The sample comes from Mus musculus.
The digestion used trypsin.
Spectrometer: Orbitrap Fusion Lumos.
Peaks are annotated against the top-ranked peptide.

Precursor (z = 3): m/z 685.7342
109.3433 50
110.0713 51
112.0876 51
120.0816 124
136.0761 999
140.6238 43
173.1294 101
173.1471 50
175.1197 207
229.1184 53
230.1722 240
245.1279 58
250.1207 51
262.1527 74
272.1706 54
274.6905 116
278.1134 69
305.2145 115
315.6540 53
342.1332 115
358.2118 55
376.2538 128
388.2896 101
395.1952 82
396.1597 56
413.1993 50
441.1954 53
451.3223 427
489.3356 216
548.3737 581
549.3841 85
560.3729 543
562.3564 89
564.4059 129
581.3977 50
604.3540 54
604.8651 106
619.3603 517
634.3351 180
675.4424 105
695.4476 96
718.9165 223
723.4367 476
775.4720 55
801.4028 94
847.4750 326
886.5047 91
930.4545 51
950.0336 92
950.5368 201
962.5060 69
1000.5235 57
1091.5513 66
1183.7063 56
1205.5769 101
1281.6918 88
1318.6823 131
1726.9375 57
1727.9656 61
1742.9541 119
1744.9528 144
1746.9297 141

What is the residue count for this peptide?
The peptide is 12 residues long.

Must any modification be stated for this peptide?
Yes, as follows: a TMTpro tag on the N-terminus and a TMTpro tag on K1.

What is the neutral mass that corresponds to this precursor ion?
The calculation (m/z − 1.00728) × 3 returns 2054.181 Da.

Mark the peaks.
y1 175.12; y2 262.15; y5 619.36; y7 847.48; y8 962.51; y9 1091.55; y10 1205.58; y11 1318.68; b5^2 604.87; b7^2 718.92; b8^2 775.47; y2-NH3 245.13; y3-NH3 358.21; imm R-NH3 112.09; whole tag 305.21

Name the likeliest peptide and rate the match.
* [TMTpro]-K[TMTpro]INEDIDLMISR (confidence 0.99)